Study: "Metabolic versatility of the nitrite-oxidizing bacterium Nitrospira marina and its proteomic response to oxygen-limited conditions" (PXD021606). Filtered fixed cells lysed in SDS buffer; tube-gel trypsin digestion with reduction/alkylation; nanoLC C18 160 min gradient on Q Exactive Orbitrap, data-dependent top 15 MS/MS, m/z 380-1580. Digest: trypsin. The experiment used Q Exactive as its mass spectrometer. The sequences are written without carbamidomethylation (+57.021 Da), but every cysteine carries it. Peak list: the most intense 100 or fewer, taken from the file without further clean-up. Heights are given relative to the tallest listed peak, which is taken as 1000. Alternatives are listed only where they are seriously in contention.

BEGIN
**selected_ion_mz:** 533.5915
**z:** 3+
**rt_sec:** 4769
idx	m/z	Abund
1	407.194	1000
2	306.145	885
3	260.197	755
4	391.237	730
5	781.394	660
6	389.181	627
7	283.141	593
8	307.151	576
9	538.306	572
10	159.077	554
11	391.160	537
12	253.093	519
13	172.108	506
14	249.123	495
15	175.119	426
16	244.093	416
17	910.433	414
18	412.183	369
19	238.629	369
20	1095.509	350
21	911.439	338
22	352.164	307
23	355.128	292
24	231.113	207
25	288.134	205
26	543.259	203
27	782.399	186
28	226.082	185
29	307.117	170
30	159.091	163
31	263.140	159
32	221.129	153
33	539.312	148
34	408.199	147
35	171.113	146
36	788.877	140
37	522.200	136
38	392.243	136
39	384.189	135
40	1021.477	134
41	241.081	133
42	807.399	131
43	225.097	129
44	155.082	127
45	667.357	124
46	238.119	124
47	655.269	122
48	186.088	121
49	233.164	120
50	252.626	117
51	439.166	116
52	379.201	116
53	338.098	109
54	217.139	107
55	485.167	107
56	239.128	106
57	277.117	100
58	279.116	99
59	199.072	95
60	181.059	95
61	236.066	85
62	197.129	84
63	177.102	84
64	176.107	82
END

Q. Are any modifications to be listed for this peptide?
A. No, none to report.

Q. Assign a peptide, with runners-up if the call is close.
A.
1) TGFTPGQENEFMIK	confident

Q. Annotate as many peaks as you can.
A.
| m/z | ion |
|---|---|
| 155.082 | PG internal |
| 159.077 | b2 |
| 186.088 | GQ internal |
| 221.129 | FT-CO internal |
| 226.082 | EN-H2O internal |
| 231.113 | FT-H2O internal |
| 244.093 | EN internal |
| 249.123 | FT internal |
| 260.197 | y2 |
| 277.117 | EF internal |
| 279.116 | FM internal |
| 283.141 | PGQ internal |
| 288.134 | b3-H2O |
| 306.145 | b3 |
| 384.189 | TPGQ internal |
| 389.181 | b4-H2O |
| 391.160 | NEF internal |
| 391.237 | y3 |
| 392.243 | y3 13C |
| 407.194 | b4 |
| 408.199 | b4 13C |
| 412.183 | PGQE internal |
| 522.200 | NEFM internal |
| 538.306 | y4 |
| 539.312 | y4 13C |
| 543.259 | b6-H2O |
| 655.269 | PGQENE internal |
| 781.394 | y6 |
| 782.399 | y6 13C |
| 910.433 | y7 |
| 911.439 | y7 13C |
| 1095.509 | y9 |

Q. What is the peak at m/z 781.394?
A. At m/z 781.394 the ion is y6, which denotes the last 6 residues (NEFMIK), charge 1+.